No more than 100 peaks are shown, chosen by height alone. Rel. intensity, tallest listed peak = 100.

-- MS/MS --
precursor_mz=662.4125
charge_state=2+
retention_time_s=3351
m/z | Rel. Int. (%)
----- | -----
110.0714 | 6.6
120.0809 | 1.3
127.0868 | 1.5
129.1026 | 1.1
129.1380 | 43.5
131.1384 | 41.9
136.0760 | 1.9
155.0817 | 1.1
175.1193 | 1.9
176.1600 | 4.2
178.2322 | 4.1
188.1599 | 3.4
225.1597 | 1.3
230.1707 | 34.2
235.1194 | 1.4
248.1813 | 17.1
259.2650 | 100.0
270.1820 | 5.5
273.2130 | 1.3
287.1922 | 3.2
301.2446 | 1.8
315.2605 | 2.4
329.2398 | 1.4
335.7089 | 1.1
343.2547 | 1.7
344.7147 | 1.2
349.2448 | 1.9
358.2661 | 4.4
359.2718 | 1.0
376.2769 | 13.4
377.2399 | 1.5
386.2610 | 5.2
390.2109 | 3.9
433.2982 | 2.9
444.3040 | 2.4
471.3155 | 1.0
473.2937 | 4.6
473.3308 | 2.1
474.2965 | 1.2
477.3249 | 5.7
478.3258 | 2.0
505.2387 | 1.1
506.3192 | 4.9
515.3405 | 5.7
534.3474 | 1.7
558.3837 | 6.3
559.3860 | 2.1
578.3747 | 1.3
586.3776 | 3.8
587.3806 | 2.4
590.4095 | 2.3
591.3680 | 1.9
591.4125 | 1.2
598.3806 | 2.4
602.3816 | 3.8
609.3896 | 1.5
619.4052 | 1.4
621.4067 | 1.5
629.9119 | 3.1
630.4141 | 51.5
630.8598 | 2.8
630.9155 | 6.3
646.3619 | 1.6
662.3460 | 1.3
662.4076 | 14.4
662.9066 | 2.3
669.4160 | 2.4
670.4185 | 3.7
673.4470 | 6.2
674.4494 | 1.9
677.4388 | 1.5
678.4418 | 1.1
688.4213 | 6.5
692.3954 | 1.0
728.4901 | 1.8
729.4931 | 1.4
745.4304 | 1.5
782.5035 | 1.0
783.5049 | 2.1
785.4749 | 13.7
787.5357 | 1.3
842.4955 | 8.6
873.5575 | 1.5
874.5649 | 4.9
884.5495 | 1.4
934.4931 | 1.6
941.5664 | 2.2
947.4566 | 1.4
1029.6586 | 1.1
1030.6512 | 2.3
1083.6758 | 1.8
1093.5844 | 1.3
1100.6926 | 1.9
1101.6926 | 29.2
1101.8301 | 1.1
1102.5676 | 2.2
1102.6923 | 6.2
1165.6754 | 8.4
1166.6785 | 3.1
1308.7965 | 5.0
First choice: GVLLVGPPGTGK(tmt)
P(correct): 90%
Modified residues: a TMT 6/10/11-plex tag on K12 | Formula: C58[13C]4H107N14[15N]O16 | Precursor mass error: -1.5 ppm | Matched intensity: 30% | Bond coverage: 9 of 11 | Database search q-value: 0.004 | Protein match: ATP-dependent zinc metalloprotease FtsH (ftsH, P37476) | Location: 196-207 | Organism: Bacillus subtilis | Neutral mass: 1322.810 Da
Fragment annotation:
m/z 129.1380: reporter
m/z 131.1384: reporter
m/z 230.1707: tag ion
m/z 785.4749: y6
m/z 376.2769: y1
m/z 842.4955: y7
m/z 688.4213: y5
m/z 270.1820: b3
m/z 358.2661: y1-H2O
m/z 433.2982: y2
m/z 941.5664: y8
m/z 591.3680: y4
m/z 534.3474: y3
m/z 359.2718: y1-H2O M+1

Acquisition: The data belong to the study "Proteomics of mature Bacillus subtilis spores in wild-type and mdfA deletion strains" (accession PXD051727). Sample from Bacillus subtilis PY79. Spores lysed in 8 M urea, reduced with TCEP, alkylated with chloroacetamide, digested with LysC and trypsin, C18 desalted, TMT10plex labelled, high-pH reversed-phase fractionated into 8 fractions; nano-UPLC C18 with Orbitrap Fusion Lumos HCD data-dependent acquisition. Recorded for this sample: strain: PY79; material: mature spores; extract: high pH reversed-phase peptide fraction; fraction: 7. Proteins were proteolysed with trypsin.